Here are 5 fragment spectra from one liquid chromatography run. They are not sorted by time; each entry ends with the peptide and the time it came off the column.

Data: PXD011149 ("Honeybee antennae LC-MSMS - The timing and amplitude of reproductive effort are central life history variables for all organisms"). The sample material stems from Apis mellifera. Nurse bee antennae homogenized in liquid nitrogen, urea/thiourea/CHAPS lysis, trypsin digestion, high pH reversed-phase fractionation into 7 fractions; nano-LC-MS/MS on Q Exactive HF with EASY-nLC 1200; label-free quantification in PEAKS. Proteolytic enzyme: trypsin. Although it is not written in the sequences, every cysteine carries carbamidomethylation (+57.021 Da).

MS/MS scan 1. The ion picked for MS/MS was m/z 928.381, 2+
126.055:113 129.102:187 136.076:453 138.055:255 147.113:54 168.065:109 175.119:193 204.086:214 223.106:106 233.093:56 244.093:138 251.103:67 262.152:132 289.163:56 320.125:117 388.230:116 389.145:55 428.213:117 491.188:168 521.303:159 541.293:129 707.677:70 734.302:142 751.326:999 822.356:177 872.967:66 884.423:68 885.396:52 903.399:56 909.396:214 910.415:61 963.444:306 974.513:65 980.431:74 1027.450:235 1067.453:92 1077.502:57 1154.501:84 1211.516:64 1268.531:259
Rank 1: YSSSYGGSSASAPYDDNK
ID confidence: very strong
Identified fragments:
y1-H2O	129.10
immonium Y	136.08
y1	147.11
a2	223.11
b2-H2O	233.09
b2	251.10
b3-H2O	320.13
y6-NH3	734.30
y6	751.33
y7	822.36
y8	909.40
y9	980.43
y11	1154.50
y12	1211.52
y13	1268.53
Eluted at 17.6 min

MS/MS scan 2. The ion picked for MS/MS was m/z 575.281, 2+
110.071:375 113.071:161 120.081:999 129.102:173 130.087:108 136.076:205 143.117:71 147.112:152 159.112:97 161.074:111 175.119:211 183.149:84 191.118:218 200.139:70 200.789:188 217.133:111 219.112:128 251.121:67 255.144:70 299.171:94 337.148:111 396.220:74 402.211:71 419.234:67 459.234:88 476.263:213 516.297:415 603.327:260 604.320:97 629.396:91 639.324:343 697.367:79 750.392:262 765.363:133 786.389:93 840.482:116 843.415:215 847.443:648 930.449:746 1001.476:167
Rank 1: GMNPFSPFPR
ID confidence: very strong
Identified fragments:
immonium F	120.08
a2	161.07
y1	175.12
y2-NH3	255.14
y3-NH3	402.21
y3	419.23
y4	516.30
y5	603.33
y6	750.39
y7	847.44
Probable second peptide in the scan: FASGFYGPFR, charge 2, m/z 574.78; its peaks: b2 219.11, y4 476.26, y5 639.32, y6 786.39, y7 843.42, y8 930.45, y9 1001.48
Eluted at 53.3 min

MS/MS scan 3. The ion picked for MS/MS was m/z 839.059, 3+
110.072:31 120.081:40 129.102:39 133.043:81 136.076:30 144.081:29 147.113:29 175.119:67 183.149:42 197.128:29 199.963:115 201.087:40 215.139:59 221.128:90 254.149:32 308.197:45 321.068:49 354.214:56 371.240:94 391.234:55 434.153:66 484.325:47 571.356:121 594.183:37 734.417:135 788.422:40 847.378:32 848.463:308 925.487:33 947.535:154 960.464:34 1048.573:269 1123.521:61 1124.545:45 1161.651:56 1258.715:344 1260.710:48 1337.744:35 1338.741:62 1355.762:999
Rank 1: TFCCLCCGTPPLTVNYSLPVR
ID confidence: very strong
Identified fragments:
immonium F	120.08
immonium C(cam)	133.04
immonium Y	136.08
y1	175.12
internal PV	197.13
internal LT	215.14
a2	221.13
internal PPL	308.20
internal CC	321.07
y3-NH3	354.21
y3	371.24
internal CCL	434.15
y4	484.33
y5	571.36
internal CCLC	594.18
y6	734.42
y7	848.46
y8	947.54
y9	1048.57
y10	1161.65
y11	1258.72
y12-H2O	1337.74
y12-NH3	1338.74
y12	1355.76
Eluted at 76.6 min

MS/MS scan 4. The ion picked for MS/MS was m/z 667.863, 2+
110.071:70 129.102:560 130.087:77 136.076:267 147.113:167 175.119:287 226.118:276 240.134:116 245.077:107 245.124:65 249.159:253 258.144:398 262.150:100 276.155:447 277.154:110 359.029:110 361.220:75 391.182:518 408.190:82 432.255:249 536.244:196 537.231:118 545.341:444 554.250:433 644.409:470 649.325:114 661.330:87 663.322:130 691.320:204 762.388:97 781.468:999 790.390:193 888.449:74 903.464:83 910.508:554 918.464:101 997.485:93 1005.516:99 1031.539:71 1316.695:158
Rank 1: [-17.0265]-QANKEHVLAVSR
ID confidence: very strong
Identified fragments:
immonium H	110.07
y1	175.12
internal KE-H2O	240.13
y2-NH3	245.12
internal KE	258.14
y2	262.15
y3	361.22
b4-NH3	408.19
y4	432.26
b5-H2O	536.24
b5-NH3	537.23
y5	545.34
b5	554.25
y6	644.41
a6	663.32
b6	691.32
a7	762.39
y7	781.47
b7	790.39
b8	903.46
y8	910.51
Eluted at 12.0 min

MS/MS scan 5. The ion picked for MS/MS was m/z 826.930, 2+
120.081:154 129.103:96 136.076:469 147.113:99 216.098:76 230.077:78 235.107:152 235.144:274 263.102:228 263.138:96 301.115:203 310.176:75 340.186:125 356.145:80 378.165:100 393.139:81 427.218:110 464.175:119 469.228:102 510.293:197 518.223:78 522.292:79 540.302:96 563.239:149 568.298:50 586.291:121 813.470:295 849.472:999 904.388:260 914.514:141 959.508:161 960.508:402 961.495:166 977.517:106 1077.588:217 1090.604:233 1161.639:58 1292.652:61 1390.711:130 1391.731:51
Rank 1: VYDNAIQPLESLYK
ID confidence: very strong
Identified fragments:
y1-H2O	129.10
immonium Y	136.08
y1	147.11
internal DN	230.08
a2	235.14
b2	263.14
internal DNA	301.12
y2	310.18
internal PLE	340.19
b3	378.17
internal YDN	393.14
internal PLES	427.22
internal YDNA	464.18
y4	510.29
internal PLESL	540.30
b5	563.24
y7	849.47
y8-H2O	959.51
y8-NH3	960.51
y8	977.52
y9	1090.60
y10	1161.64
y12	1390.71
Eluted at 67.0 min